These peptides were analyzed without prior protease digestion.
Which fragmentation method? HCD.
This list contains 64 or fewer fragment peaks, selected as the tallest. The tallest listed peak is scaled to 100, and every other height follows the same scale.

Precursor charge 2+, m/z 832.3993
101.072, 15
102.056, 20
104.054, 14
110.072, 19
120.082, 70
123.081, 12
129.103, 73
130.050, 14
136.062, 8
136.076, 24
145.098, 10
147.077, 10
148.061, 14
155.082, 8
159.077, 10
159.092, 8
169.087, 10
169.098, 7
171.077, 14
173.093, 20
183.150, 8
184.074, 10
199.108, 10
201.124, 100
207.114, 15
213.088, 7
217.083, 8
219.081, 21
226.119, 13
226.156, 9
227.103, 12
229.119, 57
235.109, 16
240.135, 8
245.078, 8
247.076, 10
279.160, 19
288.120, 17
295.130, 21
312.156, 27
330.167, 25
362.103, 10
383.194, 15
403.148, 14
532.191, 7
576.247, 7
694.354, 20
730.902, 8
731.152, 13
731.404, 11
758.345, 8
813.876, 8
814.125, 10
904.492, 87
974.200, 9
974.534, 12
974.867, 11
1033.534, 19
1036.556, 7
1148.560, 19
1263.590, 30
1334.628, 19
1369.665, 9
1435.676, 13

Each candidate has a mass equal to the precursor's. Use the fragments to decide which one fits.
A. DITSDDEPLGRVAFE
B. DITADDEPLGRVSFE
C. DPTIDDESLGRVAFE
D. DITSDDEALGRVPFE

Option: B; peptide: DITADDEPLGRVSFE. Matching b and y ions: 7 for A, 12 for B, 4 for C and 7 for D.

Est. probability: 99%
Fragment ions: {"102.06": "imm E", "120.08": "imm F", "130.05": "y1-H2O", "145.10": "int TA-CO", "148.06": "y1", "155.08": "int TA-H2O", "173.09": "int TA", "199.11": "int EP-CO", "201.12": "a2", "207.11": "int SF-CO", "217.08": "int DE-CO", "227.10": "int EP", "229.12": "b2", "235.11": "int SF", "245.08": "int DE", "288.12": "int TAD", "295.13": "y2", "312.16": "b3-H2O", "330.17": "b3", "383.19": "b4-H2O", "403.15": "int TADD", "694.35": "y6", "904.49": "y8", "1033.53": "y9", "1148.56": "y10", "1263.59": "y11", "1334.63": "y12", "1369.67": "b13", "1435.68": "y13"}